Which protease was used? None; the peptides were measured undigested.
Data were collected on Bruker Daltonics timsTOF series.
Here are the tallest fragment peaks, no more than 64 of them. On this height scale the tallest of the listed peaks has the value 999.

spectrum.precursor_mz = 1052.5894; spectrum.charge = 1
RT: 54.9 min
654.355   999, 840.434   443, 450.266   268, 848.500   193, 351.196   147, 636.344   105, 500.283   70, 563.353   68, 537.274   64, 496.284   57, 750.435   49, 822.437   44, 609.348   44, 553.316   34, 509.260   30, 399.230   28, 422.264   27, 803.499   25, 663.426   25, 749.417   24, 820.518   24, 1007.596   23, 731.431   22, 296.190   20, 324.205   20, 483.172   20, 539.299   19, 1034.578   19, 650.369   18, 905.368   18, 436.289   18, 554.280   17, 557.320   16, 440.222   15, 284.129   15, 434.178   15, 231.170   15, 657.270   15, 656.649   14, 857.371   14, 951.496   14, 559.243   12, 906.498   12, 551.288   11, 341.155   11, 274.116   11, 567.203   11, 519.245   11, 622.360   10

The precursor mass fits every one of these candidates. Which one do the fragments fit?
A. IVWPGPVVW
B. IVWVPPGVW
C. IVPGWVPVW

(A)

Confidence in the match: near certain
Peak identities: y4 500.283; y5 557.320; y6 654.355; y7 840.434; b3 399.230; b4 496.284; b5 553.316; b6 650.369; b7 749.417; b8 848.500; b7-H2O 731.431; a6 622.360; precursor-H2O 1034.578; int(PVV) 296.190; int(WPG) 341.155; int(PGPV) 351.196; int(VWPG) 440.222; int(PGPVV) 450.266